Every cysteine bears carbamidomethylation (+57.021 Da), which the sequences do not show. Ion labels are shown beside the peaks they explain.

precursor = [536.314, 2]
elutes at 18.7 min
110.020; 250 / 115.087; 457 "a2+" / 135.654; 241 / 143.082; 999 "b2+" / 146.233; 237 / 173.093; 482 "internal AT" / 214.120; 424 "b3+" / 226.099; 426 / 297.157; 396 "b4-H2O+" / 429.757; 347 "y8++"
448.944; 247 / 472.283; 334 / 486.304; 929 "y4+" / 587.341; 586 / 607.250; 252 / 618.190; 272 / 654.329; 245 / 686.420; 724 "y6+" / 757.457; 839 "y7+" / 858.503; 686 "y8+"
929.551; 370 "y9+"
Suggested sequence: AAATAVTPNKK, probability 0.99
PTMs: none; Theoretical neutral mass: 1070.6084 Da; Cleavages seen: 5 of 10

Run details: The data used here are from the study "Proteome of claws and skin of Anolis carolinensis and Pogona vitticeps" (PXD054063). The study covers Anolis carolinensis and Pogona vitticeps. Conditions of this sample: material: back skin. Proteins were subjected to digestion with trypsin. Which instrument and fragmentation? Orbitrap Exploris 480 and HCD.